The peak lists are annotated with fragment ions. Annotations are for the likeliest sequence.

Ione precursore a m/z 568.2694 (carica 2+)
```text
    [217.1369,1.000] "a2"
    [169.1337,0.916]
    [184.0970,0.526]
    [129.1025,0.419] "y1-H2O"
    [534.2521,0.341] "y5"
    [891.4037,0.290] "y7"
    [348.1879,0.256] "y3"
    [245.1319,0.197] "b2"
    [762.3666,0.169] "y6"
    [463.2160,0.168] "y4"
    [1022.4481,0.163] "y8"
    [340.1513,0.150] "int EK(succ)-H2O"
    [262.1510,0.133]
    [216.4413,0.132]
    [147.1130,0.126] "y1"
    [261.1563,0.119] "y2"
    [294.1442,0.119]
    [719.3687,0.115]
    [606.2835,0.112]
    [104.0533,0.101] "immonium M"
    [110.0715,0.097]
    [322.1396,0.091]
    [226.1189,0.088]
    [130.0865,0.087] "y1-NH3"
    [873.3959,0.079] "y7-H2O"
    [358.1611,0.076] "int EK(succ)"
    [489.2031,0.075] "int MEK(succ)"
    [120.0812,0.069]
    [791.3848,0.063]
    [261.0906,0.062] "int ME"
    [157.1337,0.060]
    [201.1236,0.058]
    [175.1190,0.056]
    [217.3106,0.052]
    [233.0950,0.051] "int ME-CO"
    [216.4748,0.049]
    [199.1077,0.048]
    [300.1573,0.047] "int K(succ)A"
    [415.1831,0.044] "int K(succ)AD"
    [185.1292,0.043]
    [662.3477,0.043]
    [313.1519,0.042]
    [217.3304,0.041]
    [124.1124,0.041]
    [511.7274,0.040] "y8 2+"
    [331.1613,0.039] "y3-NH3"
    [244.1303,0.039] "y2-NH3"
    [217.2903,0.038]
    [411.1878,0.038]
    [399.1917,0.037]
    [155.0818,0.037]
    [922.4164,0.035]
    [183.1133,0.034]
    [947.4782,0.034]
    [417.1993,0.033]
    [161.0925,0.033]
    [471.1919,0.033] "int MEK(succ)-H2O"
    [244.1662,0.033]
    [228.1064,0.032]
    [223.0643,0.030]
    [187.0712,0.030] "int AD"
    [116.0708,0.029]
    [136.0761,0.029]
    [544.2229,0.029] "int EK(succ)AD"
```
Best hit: IMEK(succ)ADSNK
Confidence: 0.99
Lower-ranked matches: none in contention
PTMs: succinylation on K4
Precursor mass error: +1.4 ppm
Share of listed intensity explained: 55%
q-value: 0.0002
Organism: Mus musculus

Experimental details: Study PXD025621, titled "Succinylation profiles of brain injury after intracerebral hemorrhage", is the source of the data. Biological source: Mus musculus. Sample conditions: strain: C57BL/6; material: brain tissue; treatment: sham (saline injection); time: 3 days after surgery; extract: succinyllysine-enriched peptides. Digestion: trypsin. The mass spectrometer used was Q Exactive HF, with HCD as the fragmentation method.